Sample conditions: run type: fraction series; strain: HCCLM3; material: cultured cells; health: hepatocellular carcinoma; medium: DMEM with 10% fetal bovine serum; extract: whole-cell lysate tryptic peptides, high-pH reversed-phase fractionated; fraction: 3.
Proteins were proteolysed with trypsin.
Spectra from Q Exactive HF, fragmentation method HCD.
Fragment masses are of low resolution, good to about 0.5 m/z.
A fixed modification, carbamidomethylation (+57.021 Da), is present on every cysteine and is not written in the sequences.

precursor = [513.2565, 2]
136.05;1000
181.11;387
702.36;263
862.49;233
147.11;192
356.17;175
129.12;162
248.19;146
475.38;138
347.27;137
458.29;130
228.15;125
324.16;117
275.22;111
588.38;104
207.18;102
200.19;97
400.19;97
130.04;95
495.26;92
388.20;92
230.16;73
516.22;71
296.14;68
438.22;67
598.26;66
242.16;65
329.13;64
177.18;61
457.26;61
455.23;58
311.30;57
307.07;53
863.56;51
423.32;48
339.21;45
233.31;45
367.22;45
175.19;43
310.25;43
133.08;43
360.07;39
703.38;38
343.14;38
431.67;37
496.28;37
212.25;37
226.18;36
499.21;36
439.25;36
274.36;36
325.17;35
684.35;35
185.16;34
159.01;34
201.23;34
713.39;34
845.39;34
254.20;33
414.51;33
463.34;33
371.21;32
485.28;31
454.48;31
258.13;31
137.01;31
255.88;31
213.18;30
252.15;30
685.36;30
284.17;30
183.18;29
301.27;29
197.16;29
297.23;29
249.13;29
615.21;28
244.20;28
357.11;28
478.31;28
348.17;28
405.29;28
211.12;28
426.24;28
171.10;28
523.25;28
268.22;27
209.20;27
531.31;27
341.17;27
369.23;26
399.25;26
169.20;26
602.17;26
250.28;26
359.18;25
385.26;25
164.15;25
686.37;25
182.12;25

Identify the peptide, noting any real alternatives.
#1 YCNIQVTK | 99%

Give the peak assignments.
147.11: y1; 248.19: y2; 347.27: y3; 475.38: y4; 588.38: y5; 702.36: y6; 862.49: y7; 324.16: b2; 438.22: b3; 129.12: y1-H2O; 230.16: y2-H2O; 458.29: y4-NH3; 296.14: a2; 703.38: y6 isotope; 863.56: y7 isotope

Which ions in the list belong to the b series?
b2 and b3.